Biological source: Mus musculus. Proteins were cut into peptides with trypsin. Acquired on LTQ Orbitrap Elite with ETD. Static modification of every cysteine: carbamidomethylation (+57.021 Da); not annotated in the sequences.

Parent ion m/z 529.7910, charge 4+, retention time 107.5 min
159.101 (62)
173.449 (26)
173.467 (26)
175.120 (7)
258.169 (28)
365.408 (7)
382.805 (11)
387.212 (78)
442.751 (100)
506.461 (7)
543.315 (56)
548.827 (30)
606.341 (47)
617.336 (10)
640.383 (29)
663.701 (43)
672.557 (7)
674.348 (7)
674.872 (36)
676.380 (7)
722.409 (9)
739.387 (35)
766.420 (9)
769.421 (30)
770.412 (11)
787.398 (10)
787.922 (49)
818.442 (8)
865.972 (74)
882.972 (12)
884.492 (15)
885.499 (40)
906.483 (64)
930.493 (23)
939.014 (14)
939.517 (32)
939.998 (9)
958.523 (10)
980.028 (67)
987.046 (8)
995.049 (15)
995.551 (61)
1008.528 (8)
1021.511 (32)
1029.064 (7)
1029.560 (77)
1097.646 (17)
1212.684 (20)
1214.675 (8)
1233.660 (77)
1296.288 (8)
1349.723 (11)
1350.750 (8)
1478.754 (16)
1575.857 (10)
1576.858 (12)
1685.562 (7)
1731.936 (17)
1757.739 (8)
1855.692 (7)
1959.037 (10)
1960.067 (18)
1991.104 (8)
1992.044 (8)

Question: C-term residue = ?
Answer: Arginine, written R.

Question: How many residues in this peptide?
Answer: 17 amino acid residues.

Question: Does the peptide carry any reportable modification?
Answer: Yes (cyclisation to pyroglutamate on the N-terminus).

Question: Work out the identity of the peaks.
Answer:
ion	m/z
y(1)	175.120
z(1)	159.101
z(2)	258.169
z(3)	387.212
z(4)	543.315
z(5)	674.348
z(7)	884.492
z(7)²⁺	442.751
z(9)²⁺	548.827
z(10)²⁺	606.341
z(11)²⁺	674.872
z(12)²⁺	739.387
z(16)²⁺	995.049
z(16)³⁺	663.701
c(5)	640.383
c(6)	769.421
c(7)	906.483
c(8)	1021.511
c(10)	1233.660
c(10)²⁺	617.336
c(12)²⁺	722.409
c(13)²⁺	787.922
c(14)²⁺	865.972
c(15)²⁺	930.493
c(16)	1959.037
c(16)²⁺	980.028
z(7)+H	885.499
z(10)+H	1212.684

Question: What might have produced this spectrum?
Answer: [Gln->pyro-Glu]-QILEREHDLVLPMREVR, 0.99

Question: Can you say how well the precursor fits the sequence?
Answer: Error +4.2 ppm vs. calculated m/z 529.7887.